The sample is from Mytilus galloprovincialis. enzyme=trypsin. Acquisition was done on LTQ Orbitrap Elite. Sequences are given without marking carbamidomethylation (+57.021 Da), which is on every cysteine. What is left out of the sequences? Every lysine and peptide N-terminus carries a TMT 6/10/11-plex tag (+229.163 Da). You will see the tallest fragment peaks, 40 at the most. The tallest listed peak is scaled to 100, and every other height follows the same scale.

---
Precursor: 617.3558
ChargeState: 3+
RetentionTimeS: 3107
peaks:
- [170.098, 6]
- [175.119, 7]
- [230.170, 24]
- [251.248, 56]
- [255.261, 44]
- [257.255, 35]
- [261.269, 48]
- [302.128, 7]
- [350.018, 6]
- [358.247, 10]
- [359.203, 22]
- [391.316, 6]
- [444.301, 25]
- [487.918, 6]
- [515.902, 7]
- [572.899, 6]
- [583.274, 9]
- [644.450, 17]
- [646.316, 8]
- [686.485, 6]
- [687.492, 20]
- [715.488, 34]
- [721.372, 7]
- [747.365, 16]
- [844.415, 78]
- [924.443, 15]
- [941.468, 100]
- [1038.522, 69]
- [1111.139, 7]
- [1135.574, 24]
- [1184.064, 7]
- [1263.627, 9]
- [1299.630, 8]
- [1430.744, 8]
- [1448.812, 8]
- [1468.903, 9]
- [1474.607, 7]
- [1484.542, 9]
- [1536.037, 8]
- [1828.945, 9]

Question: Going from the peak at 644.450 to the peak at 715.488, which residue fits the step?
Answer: The gap amounts to 71.038; the matching residue is alanine (A) at residue mass 71.037.

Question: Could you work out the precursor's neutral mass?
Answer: Computed: 1849.046 Da. Method: (m/z − 1.00728) × 3.

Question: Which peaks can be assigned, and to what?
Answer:
m/z 175.119: y1
m/z 230.170: tag ion
m/z 358.247: b3^2
m/z 359.203: y3
m/z 583.274: internal PPTASE
m/z 644.450: b2
m/z 646.316: y6
m/z 687.492: a3
m/z 715.488: b3
m/z 747.365: y7
m/z 844.415: y8
m/z 924.443: y9-17
m/z 941.468: y9
m/z 1038.522: y10
m/z 1135.574: y11
m/z 1263.627: y13

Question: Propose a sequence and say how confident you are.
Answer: KGAPPPPTASEPSR, 0.99